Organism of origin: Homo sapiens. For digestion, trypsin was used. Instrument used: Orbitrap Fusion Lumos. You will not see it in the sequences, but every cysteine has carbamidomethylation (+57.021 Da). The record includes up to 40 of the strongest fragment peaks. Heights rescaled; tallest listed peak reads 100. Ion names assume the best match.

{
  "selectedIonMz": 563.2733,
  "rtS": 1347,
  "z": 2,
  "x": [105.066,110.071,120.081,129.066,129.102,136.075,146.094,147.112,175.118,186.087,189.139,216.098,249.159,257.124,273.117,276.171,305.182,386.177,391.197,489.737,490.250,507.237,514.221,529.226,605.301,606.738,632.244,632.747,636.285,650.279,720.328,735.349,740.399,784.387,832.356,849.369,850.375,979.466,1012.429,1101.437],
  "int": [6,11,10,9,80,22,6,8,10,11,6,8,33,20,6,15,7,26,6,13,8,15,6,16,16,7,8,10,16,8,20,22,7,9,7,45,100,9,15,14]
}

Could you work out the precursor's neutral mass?
By the relation M = (m/z − 1.00728) × 2, M is 1124.532 Da.

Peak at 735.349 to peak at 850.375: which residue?
A difference of 115.026 is observed; it matches aspartate (D), residue mass 115.027.

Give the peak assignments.
147.112 y1 +K, 305.182 y3 +SA, 507.237 y5 +SD, 636.285 y6 +E, 735.349 y7 +V, 850.375 y8 +D, 489.737 y9(2+) +K, 276.171 b2 +FK, 391.197 b3 +D, 129.102 y1-H2O, 832.356 y8-H2O, 120.081 imm. F

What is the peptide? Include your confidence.
FKDVESDSAK - 0.99

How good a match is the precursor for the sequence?
Against the calculated m/z of 563.2748, the error is -2.6 ppm.

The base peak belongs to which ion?
It is y8 at m/z 850.375: the last 8 residues (DVESDSAK), charge 1+.

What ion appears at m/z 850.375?
That's y8 at m/z 850.375, in other words the last 8 residues (DVESDSAK), charge 1+.